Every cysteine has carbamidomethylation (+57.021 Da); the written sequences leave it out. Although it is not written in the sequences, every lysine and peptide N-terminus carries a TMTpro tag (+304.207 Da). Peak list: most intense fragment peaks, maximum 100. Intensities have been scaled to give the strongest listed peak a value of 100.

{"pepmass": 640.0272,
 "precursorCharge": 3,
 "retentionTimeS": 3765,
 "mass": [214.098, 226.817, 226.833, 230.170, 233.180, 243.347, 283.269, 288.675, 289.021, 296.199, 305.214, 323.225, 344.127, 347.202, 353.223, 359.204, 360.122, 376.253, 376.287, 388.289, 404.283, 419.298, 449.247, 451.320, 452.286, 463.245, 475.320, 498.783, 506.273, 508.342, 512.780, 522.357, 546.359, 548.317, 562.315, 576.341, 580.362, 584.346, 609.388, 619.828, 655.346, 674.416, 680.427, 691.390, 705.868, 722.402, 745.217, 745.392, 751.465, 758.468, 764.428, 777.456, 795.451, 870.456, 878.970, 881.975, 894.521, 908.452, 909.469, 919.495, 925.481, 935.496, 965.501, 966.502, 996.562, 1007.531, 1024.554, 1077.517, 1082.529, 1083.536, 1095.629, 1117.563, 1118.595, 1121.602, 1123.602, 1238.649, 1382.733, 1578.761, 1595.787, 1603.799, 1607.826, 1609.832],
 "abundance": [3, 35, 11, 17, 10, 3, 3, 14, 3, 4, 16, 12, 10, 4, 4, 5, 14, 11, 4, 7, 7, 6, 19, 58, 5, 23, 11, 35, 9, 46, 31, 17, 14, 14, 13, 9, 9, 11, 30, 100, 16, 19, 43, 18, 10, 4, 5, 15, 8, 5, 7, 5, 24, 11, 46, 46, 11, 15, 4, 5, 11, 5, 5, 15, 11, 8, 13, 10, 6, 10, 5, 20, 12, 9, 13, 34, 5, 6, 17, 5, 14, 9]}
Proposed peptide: RDWYVVDATGK
Conf.: near certain, 99%
Modifications: only the fixed ones
Elemental formula: C75[13C]14H138N18[15N]4O24
Theoretical neutral mass: 1917.0605 Da
Error: -0.4 ppm
Cleavages seen: 8 of 10
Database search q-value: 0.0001
Observed mass: 1917.060 Da
Residues the ladder does not order: R1-D2, W3-Y4
Matched peaks: 451.320 y_1+, 508.342 y_2+, 609.388 y_3+, 680.427 y_4+, 795.451 y_5+, 894.521 y_6+, 576.341 b_2+, 288.675 b_2++, 925.481 b_4+, 463.245 b_4++, 1024.554 b_5+, 512.780 b_5++, 562.315 b_6++, 1238.649 b_7+, 619.828 b_7++, 655.346 b_8++, 705.868 b_9++, 745.392 b_3-NH3+, 908.452 b_4-NH3+, 1007.531 b_5-NH3+, 996.562 a_5+, 305.214 cleaved tag

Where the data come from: Protease used: trypsin. What were the spectra measured on? Orbitrap Fusion Lumos.